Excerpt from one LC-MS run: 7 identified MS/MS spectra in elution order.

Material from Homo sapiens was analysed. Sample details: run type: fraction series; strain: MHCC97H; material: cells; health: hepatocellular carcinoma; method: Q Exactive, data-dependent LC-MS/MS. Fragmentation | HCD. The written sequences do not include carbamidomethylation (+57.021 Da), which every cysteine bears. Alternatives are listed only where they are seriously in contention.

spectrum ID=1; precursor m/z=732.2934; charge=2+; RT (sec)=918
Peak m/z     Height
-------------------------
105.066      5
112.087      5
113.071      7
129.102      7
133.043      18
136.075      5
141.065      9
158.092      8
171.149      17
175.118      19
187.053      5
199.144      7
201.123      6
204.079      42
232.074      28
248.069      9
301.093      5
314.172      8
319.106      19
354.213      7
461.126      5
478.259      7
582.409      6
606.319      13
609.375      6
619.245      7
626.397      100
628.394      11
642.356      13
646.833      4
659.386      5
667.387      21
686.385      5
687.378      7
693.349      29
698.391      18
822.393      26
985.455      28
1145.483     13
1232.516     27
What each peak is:
112.087,immonium R-17
133.043,a(1)
136.075,immonium Y
158.092,y(1)-17
175.118,y(1)
204.079,a(2)
232.074,b(2)
248.069,internal-SC
301.093,b(3)-18
319.106,b(3)
461.126,b(4)-18
478.259,y(4)
606.319,y(6)
693.349,y(7)
822.393,y(8)
985.455,y(9)
1145.483,y(10)
1232.516,y(11)
First choice: CASCYESGATTTR [confident, 99%]

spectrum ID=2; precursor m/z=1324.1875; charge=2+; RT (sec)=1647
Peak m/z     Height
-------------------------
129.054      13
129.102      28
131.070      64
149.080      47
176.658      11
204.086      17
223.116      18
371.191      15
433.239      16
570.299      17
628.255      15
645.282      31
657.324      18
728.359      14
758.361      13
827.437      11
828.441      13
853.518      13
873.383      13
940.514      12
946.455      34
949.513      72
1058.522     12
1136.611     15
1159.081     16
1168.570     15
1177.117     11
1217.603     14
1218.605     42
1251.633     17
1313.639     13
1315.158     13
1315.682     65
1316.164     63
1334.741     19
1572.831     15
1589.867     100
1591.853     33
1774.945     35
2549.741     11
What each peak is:
129.102,y(1)-18
371.191,internal-QEL
433.239,y(4)
570.299,y(5)
628.255,b(6)-17
645.282,b(6)
657.324,y(6)
728.359,y(7)
758.361,b(7)
827.437,y(8)
873.383,b(8)
940.514,y(9)
1058.522,b(10)
1313.639,b(13)
1315.158,p-18(2+)
1315.682,p-17(2+)
1334.741,y(13)
1572.831,y(16)-17
1589.867,y(16)
First choice: STAQQELDGKPASPTPVIVASHTANK [probable, 90%]

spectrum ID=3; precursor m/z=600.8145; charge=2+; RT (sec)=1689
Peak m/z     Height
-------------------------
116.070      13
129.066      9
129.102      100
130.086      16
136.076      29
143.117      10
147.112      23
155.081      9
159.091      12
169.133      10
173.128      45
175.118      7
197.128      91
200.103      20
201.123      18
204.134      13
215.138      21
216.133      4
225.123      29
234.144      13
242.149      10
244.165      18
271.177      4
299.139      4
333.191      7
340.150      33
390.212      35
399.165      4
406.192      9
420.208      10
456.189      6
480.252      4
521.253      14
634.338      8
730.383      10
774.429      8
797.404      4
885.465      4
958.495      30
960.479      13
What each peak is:
116.070,a(1)
129.102,y(1)-18
130.086,y(1)-17
147.112,y(1)
159.091,immonium W
204.134,y(2)
215.138,a(2)
225.123,b(2)-18
340.150,b(3)-18
390.212,y(3)
399.165,internal-PDW
456.189,internal-PDWG
730.383,y(6)
958.495,y(8)
First choice: [Acetyl]-TVDLKPDWGK [confident, 99%]

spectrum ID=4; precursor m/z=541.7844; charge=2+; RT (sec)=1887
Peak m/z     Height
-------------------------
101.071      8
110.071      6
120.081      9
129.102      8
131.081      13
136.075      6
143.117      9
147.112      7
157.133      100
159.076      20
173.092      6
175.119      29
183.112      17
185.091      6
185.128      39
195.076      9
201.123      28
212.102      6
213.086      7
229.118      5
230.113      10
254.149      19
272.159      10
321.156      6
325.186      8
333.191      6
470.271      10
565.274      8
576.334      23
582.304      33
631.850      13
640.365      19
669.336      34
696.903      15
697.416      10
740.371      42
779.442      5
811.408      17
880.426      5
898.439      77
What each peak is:
120.081,immonium F
131.081,internal-SA-28
136.075,immonium Y
157.133,a(2)
159.076,internal-SA
175.119,y(1)
183.112,internal-LS-18
185.091,internal-SP
185.128,b(2)
201.123,internal-LS
212.102,internal-SAA-18
230.113,internal-SAA
254.149,b(3)-18
272.159,b(3)
321.156,y(2)-17
325.186,b(4)-18
565.274,y(4)-17
582.304,y(4)
669.336,y(5)
740.371,y(6)
811.408,y(7)
880.426,y(8)-18
898.439,y(8)
First choice: ALSAASPFYR [confident, 99%]

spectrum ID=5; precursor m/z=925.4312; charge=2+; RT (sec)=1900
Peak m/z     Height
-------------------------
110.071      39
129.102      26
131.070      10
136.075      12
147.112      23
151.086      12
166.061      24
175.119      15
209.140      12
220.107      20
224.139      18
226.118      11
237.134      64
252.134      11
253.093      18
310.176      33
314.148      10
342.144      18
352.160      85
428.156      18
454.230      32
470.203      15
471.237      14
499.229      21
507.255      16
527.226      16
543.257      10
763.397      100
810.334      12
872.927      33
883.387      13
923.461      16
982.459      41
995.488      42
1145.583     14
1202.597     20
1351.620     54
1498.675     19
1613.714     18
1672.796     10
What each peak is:
110.071,immonium H
175.119,y(1)
209.140,a(2)
237.134,b(2)
352.160,b(3)
471.237,a(4)
499.229,b(4)
995.488,y(10)
1351.620,y(14)
1498.675,y(15)
1613.714,y(16)
First choice: VHDFPSGN[Deamidated]GTGGSFSLNR [probable, 90%]

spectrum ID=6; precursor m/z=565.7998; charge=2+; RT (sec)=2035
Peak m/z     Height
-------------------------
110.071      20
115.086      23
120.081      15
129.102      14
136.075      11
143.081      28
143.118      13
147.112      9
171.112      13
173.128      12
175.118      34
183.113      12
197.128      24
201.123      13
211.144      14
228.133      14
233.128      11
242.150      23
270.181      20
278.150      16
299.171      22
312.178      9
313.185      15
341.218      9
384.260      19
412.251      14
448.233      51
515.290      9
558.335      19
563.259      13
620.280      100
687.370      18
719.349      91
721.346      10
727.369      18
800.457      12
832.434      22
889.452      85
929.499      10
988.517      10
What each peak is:
115.086,a(2)
143.081,b(2)
143.118,internal-AV-28
171.112,internal-AV
175.118,y(1)
228.133,internal-AVG
242.150,b(3)
270.181,internal-VGL
299.171,b(4)
341.218,internal-AVGL
384.260,a(5)
412.251,b(5)
448.233,y(3)
563.259,y(4)
620.280,y(5)
719.349,y(6)
832.434,y(7)
889.452,y(8)
988.517,y(9)
First choice: AAVGLVGDLCR [confident, 99%]

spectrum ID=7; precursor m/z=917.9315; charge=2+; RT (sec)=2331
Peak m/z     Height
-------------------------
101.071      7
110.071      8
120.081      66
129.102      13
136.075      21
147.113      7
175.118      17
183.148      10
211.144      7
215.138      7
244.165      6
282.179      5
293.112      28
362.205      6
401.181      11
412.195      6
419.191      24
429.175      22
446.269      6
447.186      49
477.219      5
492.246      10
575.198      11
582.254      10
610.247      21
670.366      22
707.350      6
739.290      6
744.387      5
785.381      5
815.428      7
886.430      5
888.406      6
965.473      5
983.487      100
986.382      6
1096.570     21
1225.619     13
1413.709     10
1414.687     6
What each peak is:
101.071,immonium Q
110.071,immonium H
120.081,immonium F
136.075,immonium Y
175.118,y(1)
183.148,internal-LP-28
211.144,internal-LP
293.112,internal-YE
419.191,a(4)
429.175,b(4)-18
446.269,y(4)
447.186,b(4)
492.246,y(9)(2+)
582.254,a(5)
610.247,b(5)
670.366,y(6)
739.290,b(6)
785.381,y(7)
886.430,y(8)
965.473,y(9)-18
983.487,y(9)
1096.570,y(10)
1225.619,y(11)
First choice: [Gln->pyro-Glu]-QTSFYELPTDSHASLR [confident, 99%]